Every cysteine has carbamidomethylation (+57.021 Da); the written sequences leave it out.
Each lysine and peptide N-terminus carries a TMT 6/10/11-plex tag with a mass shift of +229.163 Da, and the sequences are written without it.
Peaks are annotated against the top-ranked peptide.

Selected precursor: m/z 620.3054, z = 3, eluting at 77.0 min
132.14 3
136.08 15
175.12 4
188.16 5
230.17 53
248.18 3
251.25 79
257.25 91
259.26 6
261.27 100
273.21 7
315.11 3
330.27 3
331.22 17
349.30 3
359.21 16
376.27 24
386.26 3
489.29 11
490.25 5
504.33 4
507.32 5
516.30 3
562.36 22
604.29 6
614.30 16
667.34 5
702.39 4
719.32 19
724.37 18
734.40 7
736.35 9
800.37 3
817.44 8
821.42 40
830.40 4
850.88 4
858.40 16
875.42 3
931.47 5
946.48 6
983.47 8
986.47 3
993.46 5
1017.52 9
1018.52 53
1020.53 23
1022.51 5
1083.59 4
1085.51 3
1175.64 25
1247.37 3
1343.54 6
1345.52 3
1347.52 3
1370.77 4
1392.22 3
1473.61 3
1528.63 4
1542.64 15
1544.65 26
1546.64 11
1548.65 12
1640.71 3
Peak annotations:
y1	376.27
y2	507.32
y3	667.34
y4	724.37
y5	821.42
b1	359.21
b2	490.25
b3	604.29
b4	719.32
b5	875.42
b5-NH3	858.40
a1	331.22
prec-H2O³⁺	614.30
internal PGC	315.11
imm Y	136.08
tag ion	230.17
What it could be:
1. EMNDRYPGCMK [99%]
Modifications: only the fixed ones; Molecular formula: C72[13C]8H129N19[15N]2O23S3; Precursor error: +0.1 ppm; Share of listed intensity explained: 29%; Bonds covered: 10 of 10; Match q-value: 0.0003; Protein: phosphoenolpyruvate carboxykinase (GTP) (MGAL_10B018446, A0A8B6CG53); Location: 147-157; Organism: Mytilus galloprovincialis; Precursor neutral mass: 1857.894 Da; Order taken from the database: none

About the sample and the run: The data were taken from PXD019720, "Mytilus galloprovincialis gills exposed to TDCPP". Sample source (organism): Mytilus galloprovincialis. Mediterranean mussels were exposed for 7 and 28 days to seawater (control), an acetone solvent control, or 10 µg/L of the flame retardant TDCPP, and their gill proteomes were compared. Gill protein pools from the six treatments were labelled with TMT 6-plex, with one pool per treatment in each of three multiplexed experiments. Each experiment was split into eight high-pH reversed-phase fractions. Sample conditions: run type: fraction series; material: gills; mixed conditions: control, solvent control (acetone) and TDCPP 10 µg/L at 7 and 28 days; extract: high pH reversed-phase peptide fraction; fraction: fraction 4. The protease used was trypsin. The measurements were made on LTQ Orbitrap Elite.